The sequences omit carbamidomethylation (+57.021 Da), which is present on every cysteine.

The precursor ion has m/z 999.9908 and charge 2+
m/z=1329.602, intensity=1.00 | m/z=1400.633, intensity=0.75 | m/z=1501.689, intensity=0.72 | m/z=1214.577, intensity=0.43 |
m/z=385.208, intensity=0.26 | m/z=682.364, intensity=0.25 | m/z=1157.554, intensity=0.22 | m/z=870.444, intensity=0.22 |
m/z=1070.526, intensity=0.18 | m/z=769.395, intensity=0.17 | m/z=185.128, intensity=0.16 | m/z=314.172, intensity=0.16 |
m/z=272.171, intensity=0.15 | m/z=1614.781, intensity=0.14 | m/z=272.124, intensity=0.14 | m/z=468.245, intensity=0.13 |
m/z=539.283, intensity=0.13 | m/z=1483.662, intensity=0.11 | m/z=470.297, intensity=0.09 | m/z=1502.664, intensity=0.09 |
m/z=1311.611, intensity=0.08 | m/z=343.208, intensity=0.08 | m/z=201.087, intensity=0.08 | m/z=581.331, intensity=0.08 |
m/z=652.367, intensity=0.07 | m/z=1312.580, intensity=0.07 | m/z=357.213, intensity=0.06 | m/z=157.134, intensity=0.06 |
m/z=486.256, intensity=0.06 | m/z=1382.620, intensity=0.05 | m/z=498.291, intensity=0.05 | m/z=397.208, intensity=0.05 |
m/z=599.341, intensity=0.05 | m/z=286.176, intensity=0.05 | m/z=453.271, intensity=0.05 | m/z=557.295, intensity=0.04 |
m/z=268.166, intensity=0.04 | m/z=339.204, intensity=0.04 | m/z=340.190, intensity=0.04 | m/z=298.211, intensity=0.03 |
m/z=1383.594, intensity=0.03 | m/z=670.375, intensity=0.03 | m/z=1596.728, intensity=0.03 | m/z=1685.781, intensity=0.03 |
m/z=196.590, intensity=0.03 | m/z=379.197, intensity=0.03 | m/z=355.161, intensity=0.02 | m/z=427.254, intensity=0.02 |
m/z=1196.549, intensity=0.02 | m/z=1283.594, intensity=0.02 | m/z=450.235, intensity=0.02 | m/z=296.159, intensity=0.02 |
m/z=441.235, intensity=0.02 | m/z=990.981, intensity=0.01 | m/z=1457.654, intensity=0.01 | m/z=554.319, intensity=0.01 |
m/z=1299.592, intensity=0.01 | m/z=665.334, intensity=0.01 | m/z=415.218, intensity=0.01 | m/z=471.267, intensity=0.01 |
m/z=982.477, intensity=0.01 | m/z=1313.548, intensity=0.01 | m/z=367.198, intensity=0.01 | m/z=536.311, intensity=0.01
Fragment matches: 272.171 [y2] | 343.208 [y3] | 471.267 [y4] | 682.364 [y6] | 769.395 [y7] | 870.444 [y8] | 1070.526 [y10] | 1157.554 [y11] | 1214.577 [y12] | 1329.602 [y13] | 1400.633 [y14] | 1501.689 [y15] | 1614.781 [y16] | 185.128 [b2] | 314.172 [b3] | 385.208 [b4] | 498.291 [b5] | 599.341 [b6] | 670.375 [b7] | 665.334 [y6-NH3] | 1312.580 [y13-NH3] | 1382.620 [y14-H2O] | 296.159 [b3-H2O] | 367.198 [b4-H2O] | 581.331 [b6-H2O] | 652.367 [b7-H2O] | 982.477 [b11-H2O] | 157.134 [a2] | 286.176 [a3] | 357.213 [a4] | 470.297 [a5] | 990.981 [precursor-H2O^2] | 201.087 [internal AE] | 272.124 [internal AEA] | 415.218 [internal EALT]
Match: LAEALTAN[+0.9840]GSAETSPNQAPR
Probability: 0.99
Lower-ranked matches: n/a
PTMs: deamidation on N8
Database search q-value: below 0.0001
Protein: Uncharacterized protein (SMACR_06486, A0A8S8ZIV4)
Protein positions: 452-471
Species: Sordaria macrospora
Observed mass: 1997.967 Da
Order not shown by the fragments: L1-A2, A11-E12, P15-N16, P19-R20

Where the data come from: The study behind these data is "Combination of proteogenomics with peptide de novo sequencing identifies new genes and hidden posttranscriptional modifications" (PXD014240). The biological material was derived from Sordaria macrospora. Sample details: strain: R19027 (wild type); genotype: wild type; genome: PRJNA391581; material: mycelium; time: 7 days; medium: BMM liquid medium; method: trypsin digestion, pH 8. Peptides were produced with trypsin as the protease.